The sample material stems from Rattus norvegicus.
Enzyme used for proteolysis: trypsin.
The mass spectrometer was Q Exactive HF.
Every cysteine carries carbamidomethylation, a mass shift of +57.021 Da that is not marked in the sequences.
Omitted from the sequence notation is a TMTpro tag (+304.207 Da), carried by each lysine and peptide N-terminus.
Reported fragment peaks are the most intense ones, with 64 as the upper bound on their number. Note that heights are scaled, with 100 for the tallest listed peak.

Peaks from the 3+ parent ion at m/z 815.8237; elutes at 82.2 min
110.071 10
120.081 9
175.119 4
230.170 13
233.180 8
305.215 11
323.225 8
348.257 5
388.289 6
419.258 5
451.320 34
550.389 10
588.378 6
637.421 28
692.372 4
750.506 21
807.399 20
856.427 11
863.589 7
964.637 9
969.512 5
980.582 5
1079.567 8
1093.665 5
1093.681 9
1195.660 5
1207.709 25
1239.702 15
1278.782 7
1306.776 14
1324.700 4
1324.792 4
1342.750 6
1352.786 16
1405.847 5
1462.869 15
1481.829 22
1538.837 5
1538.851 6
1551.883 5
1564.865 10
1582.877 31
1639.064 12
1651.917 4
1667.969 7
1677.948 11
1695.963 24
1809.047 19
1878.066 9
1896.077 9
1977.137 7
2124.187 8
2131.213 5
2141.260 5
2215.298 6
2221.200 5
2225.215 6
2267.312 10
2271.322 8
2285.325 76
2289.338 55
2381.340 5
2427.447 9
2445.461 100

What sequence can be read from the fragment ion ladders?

The neutral mass is 2444.449 Da for the 3+ precursor at m/z 815.8237.

y ladder from the C-terminus, baseline water + proton = 19.018:
y1 451.320: +432.302 = K(+304.21)
y2 550.389: +99.069 = V
y3 637.421: +87.032 = S
y4 750.506: +113.085 = L/I
y5 863.589: +113.083 = L/I
y6 964.637: +101.048 = T
y7 1093.681: +129.044 = E
y9 1639.064: +545.383 = a gap that may be K(+304.21) + L/I (this step gives no order)
Between the last y ion and the whole peptide (MH+): 806.39 = a gap that this step does not resolve

Reading the b ions from the N-terminus, with a proton (1.007) as the start:
b1 419.258: +418.251 = N with the terminal +304.21
b3 692.372: +273.114 = a gap that may be C(+57.02) + L/I, or S + W (this step gives no order)
b4 807.399: +115.027 = D
b5 1239.702: +432.303 = K(+304.21)
b6 1352.786: +113.084 = L/I
b7 1481.829: +129.043 = E
b8 1582.877: +101.048 = T
b9 1695.963: +113.086 = L/I
b10 1809.047: +113.084 = L/I
b11 1896.077: +87.030 = S
Last b ion to MH+ minus water: 531.37 = a gap that may be K(+304.21) + V (this step gives no order)

These singly charged ions give only part of the sequence: N<gap 273.114>DKLETLLSVK. L stands for leucine or isoleucine, which have the same mass.

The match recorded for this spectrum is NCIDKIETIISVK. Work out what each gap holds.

- C(+57.02)I: calculated 273.115, observed 273.114
The whole peptide comes to 2444.449 Da, against 2444.449 measured.

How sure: 99%
Labelled peaks:
m/z 2445.461: p
m/z 451.320: y1
m/z 1582.877: b8
m/z 637.421: y3
m/z 1695.963: b9
m/z 1481.829: b7
m/z 750.506: y4
m/z 807.399: b4
m/z 1809.047: b10
m/z 1352.786: b6
m/z 1239.702: b5
m/z 1639.064: y9
m/z 1677.948: b9-H2O
m/z 305.215: tag ion
m/z 550.389: y2
m/z 1564.865: b8-H2O
m/z 1878.066: b11-H2O
m/z 964.637: y6
m/z 1896.077: b11
m/z 1093.681: y7
m/z 1977.137: b12-H2O
m/z 1667.969: a9
m/z 863.589: y5
m/z 419.258: b1
m/z 1324.792: a6
m/z 692.372: b3